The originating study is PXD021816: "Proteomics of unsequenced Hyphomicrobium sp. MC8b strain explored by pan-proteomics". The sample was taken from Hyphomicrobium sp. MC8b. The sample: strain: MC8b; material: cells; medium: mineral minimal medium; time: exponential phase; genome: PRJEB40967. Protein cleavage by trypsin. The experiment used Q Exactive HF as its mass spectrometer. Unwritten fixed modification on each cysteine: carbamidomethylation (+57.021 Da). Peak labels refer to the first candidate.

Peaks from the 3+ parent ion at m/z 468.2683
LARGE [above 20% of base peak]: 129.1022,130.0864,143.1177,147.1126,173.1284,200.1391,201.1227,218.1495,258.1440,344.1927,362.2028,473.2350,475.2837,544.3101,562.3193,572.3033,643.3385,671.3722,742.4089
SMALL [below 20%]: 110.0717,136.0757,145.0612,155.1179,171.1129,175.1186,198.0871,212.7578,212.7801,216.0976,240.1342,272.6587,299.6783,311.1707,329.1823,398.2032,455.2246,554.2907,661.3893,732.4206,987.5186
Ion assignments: 147.11 [y1]; 218.15 [y2]; 362.20 [y4]; 475.28 [y5]; 562.32 [y6]; 661.39 [y7]; 732.42 [y8]; 145.06 [b2]; 216.10 [b3]; 344.19 [b4]; 473.24 [b5]; 572.30 [b6]; 671.37 [b7]; 742.41 [b8]; 129.10 [y1-H2O]; 130.09 [y1-NH3]; 200.14 [y2-H2O]; 201.12 [y2-NH3]; 544.31 [y6-H2O]; 272.66 [y6-H2O²⁺]; 198.09 [b3-H2O]; 455.22 [b5-H2O]; 554.29 [b6-H2O]; 143.12 [int. VA-CO]; 171.11 [int. VA]; 240.13 [int. KE-H2O]; 258.14 [int. KE]; 311.17 [int. AKE-H2O]; 329.18 [int. AKE]
Top hit: SGAKEVVAVSIGSAK
P(correct): 0.99
Alternative assignments: none found
Backbone bonds with an ion: 12 of 14
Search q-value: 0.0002
From protein: Electron transfer flavoprotein subunit beta (SAMN04488557_3624, A0A1I7NU64)